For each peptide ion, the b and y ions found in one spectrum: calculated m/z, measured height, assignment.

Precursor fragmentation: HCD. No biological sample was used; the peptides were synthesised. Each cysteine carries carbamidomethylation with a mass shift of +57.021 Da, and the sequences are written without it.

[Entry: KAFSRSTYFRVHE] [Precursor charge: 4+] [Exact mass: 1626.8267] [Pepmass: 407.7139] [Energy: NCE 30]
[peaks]
148.060:317 y1;
200.139:8 b2;
270.648:3 y4²⁺;
285.119:60 y2;
295.674:2 b5²⁺;
339.190:3 b6²⁺;
344.182:18 y5²⁺;
384.188:24 y3;
389.714:8 b7²⁺;
415.556:22 b10³⁺;
425.714:22 y6²⁺;
427.883:28 y10³⁺;
434.240:14 b4;
448.579:11 b11³⁺;
476.238:11 y7²⁺;
476.905:296 y11³⁺;
494.265:47 b12³⁺;
500.585:1000 y12³⁺;
519.754:18 y8²⁺;
540.289:27 y4;
544.780:12 b9²⁺;
597.804:5 y9²⁺;
622.830:6 b10²⁺;
641.320:210 y10²⁺;
687.357:45 y5;
714.855:86 y11²⁺;
850.421:12 y6;
951.468:3 y7;
1038.500:4 y8

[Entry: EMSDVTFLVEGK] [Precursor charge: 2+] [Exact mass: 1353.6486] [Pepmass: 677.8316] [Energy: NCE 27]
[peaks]
147.113:23 y1;
204.134:203 y2;
261.090:177 b2;
333.177:295 y3;
348.122:21 b3;
397.226:5 y7²⁺;
432.245:260 y4;
446.761:8 y8²⁺;
463.149:59 b4;
545.329:240 y5;
547.790:8 y10²⁺;
562.218:37 b5;
613.310:16 y11²⁺;
692.398:395 y6;
793.445:1000 y7;
810.334:7 b7;
892.514:229 y8;
923.418:13 b8;
1007.541:182 y9;
1022.486:6 b9;
1094.573:638 y10;
1225.613:15 y11

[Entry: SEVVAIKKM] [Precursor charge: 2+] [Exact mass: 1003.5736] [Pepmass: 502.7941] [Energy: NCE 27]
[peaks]
150.058:148 y1;
217.082:1000 b2;
278.153:146 y2;
316.150:587 b3;
345.223:52 y6²⁺;
394.757:368 y7²⁺;
406.248:192 y3;
415.219:102 b4;
428.269:21 b8²⁺;
459.278:56 y8²⁺;
486.256:123 b5;
519.332:152 y4;
590.369:600 y5;
599.340:70 b6;
689.438:645 y6;
788.506:453 y7;
855.530:75 b8

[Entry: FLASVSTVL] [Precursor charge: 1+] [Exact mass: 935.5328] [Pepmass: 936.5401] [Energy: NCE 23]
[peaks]
231.170:38 y2;
261.160:88 b2;
332.197:164 b3;
419.229:258 b4;
518.297:852 b5;
605.329:425 b6;
676.388:119 y7;
706.377:546 b7;
805.445:1000 b8

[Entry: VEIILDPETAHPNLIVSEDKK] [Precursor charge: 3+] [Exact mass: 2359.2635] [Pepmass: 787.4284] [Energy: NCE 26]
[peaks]
147.113:21 y1;
229.118:645 b2;
275.208:93 y2;
342.202:450 b3;
390.235:23 y3;
455.286:192 b4;
568.370:40 b5;
571.824:13 y10²⁺;
606.309:36 y5;
640.354:15 y11²⁺;
675.872:5 y12²⁺;
683.397:29 b6;
705.378:22 y6;
726.396:29 y13²⁺;
790.918:22 y14²⁺;
818.462:12 y7;
839.444:1000 y15²⁺;
896.957:551 y16²⁺;
953.499:722 y17²⁺;
1010.042:405 y18²⁺;
1010.540:451 b9;
1045.589:4 y9;
1066.583:290 y19²⁺;
1131.105:27 y20²⁺;
1142.642:128 y10;
1218.636:5 b11;
1279.700:34 y11;
1350.738:5 y12;
1677.881:6 y15

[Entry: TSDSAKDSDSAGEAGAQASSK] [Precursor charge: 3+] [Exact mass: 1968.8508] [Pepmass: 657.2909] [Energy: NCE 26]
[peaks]
147.113:21 y1;
161.092:70 y3²⁺;
189.087:130 b2;
234.145:51 y2;
296.158:18 y6²⁺;
304.114:55 b3;
321.177:110 y3;
360.188:118 y8²⁺;
391.146:24 b4;
392.214:110 y4;
453.220:78 y10²⁺;
462.183:38 b5;
497.702:62 b10²⁺;
520.273:103 y5;
533.220:86 b11²⁺;
561.731:161 b12²⁺;
591.310:173 y6;
626.252:402 b13²⁺;
648.331:1000 y7;
661.771:163 b14²⁺;
690.281:55 b15²⁺;
719.368:664 y8;
825.348:24 b18²⁺;
833.879:35 y18²⁺;
848.411:144 y9;
891.393:150 y19²⁺;
905.432:319 y10;
907.364:59 b9;
934.909:30 y20²⁺;
994.396:103 b10;
1065.433:199 b11;
1122.455:118 b12;
1251.497:56 b13

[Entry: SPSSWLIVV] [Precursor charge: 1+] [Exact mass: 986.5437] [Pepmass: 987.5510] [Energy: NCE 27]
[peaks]
185.092:25 b2;
217.155:23 y2;
272.124:35 b3;
330.239:11 y3;
359.156:48 b4;
545.235:242 b5;
629.402:17 y5;
658.320:1000 b6;
771.404:962 b7;
870.472:497 b8

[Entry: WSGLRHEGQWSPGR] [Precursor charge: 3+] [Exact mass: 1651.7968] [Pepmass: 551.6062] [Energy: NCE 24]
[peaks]
274.119:105 b2;
329.193:130 y3;
369.196:24 b6²⁺;
416.225:226 y4;
433.717:87 b7²⁺;
462.228:102 b8²⁺;
526.257:331 b9²⁺;
602.305:268 y5;
605.297:116 y10²⁺;
619.297:111 b10²⁺;
661.839:57 y11²⁺;
662.813:105 b11²⁺;
690.350:791 y12²⁺;
730.363:29 y6;
733.866:1000 y13²⁺;
737.384:74 b6;
787.385:134 y7;
866.427:19 b7

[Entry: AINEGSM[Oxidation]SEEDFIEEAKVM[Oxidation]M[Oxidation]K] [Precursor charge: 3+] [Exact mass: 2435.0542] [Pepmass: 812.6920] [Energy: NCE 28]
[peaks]
147.113:124 y1;
185.128:516 b2;
294.148:123 y2;
299.171:454 b3;
428.214:134 b4;
441.184:163 y3;
499.238:104 y8²⁺;
540.252:182 y4;
629.315:93 y10²⁺;
668.347:185 y5;
739.384:157 y6;
751.349:275 y12²⁺;
815.871:188 y13²⁺;
859.387:518 y14²⁺;
868.427:217 y7;
932.904:314 y15²⁺;
976.420:396 y16²⁺;
997.469:396 y8;
1004.931:1000 y17²⁺;
1069.452:250 y18²⁺;
1110.553:187 y9;
1126.474:383 y19²⁺;
1257.622:129 y10

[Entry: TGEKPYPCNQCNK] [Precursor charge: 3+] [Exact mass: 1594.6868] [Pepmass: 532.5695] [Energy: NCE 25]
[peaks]
131.081:103 y2²⁺;
159.076:305 b2;
387.195:219 b7²⁺;
421.186:119 y3;
460.689:1000 y7²⁺;
467.210:230 b8²⁺;
524.232:139 b9²⁺;
549.245:149 y4;
588.261:212 b10²⁺;
654.795:142 y10²⁺;
663.288:475 y5;
676.330:862 b6;
719.316:266 y11²⁺;
747.827:497 y12²⁺;
823.319:267 y6;
920.371:263 y7

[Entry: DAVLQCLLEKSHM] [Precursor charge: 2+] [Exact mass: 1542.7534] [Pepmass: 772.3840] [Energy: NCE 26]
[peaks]
150.058:14 y1;
187.071:282 b2;
286.140:1000 b3;
287.117:279 y2;
374.149:212 y3;
399.224:308 b4;
502.244:329 y4;
509.246:26 y8²⁺;
527.282:92 b5;
573.276:212 y9²⁺;
629.329:9 b11²⁺;
629.818:805 y10²⁺;
631.287:263 y5;
679.352:381 y11²⁺;
687.313:98 b6;
697.858:612 b12²⁺;
714.871:262 y12²⁺;
744.371:247 y6;
800.397:87 b7;
857.455:154 y7;
913.481:68 b8;
1017.486:326 y8;
1042.524:76 b9;
1145.544:227 y9;
1170.619:12 b10;
1257.651:68 b11;
1258.628:132 y10

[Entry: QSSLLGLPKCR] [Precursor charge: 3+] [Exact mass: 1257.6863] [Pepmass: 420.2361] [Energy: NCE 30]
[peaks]
175.119:167 y1;
216.098:74 b2;
280.652:658 y4²⁺;
335.150:64 y2;
337.194:66 y5²⁺;
365.705:206 y6²⁺;
422.247:382 y7²⁺;
463.245:154 y3;
478.789:81 y8²⁺;
522.305:84 y9²⁺;
560.297:1000 y4;
565.821:19 y10²⁺;
586.320:247 b6;
673.381:50 y5;
730.403:255 y6;
843.487:92 y7